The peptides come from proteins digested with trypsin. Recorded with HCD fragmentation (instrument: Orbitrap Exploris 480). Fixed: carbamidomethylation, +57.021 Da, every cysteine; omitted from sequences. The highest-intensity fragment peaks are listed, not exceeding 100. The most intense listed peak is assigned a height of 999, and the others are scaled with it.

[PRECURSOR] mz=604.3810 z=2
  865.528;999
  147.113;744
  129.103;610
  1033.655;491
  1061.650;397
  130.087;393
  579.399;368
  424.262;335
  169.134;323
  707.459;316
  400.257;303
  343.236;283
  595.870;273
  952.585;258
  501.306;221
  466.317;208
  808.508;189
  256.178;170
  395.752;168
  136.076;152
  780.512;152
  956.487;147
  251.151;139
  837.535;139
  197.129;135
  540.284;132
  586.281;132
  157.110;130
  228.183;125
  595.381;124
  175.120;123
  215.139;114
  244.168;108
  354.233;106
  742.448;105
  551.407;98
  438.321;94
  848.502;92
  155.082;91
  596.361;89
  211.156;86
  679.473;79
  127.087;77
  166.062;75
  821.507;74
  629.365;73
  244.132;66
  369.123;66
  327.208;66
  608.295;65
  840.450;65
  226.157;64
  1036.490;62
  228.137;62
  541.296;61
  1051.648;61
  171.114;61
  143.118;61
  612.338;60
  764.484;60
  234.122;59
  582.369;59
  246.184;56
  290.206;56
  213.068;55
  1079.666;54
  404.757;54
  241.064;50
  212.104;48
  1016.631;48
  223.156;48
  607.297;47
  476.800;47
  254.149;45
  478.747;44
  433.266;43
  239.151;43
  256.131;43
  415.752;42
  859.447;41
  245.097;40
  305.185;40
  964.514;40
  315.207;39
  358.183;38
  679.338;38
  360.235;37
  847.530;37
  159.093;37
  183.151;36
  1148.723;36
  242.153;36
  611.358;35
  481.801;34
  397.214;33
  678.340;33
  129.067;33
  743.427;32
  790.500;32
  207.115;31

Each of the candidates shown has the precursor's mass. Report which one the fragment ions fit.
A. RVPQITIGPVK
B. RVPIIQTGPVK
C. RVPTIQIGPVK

The answer is B. b and y ions matched: 14 for A, 21 for B and 14 for C.

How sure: confident, 99%
Peaks accounted for: 127.087: int(GP-CO), 129.103: y1-H2O, 130.087: y1-NH3, 147.113: y1, 155.082: int(GP), 169.134: int(VP-CO), 197.129: int(VP), 228.183: a2, 239.151: b2-NH3, 242.153: y5-H2O(2+), 246.184: y2, 254.149: int(GPV), 256.131: int(TGP), 256.178: b2, 290.206: b5(2+), 343.236: y3, 354.233: b6(2+), 395.752: b7-H2O(2+), 400.257: y4, 404.757: b7(2+), 424.262: b8-H2O(2+), 433.266: b8(2+), 438.321: a4, 466.317: b4, 476.800: y9(2+), 501.306: y5, 551.407: a5, 579.399: b5, 595.381: precursor-H2O(2+), 595.870: precursor-NH3(2+), 611.358: y6-H2O, 612.338: y6-NH3, 629.365: y6, 707.459: b6, 742.448: y7, 780.512: a7, 790.500: b7-H2O, 808.508: b7, 837.535: a8, 848.502: b8-NH3, 865.528: b8, 952.585: y9, 1033.655: a10, 1051.648: y10, 1061.650: b10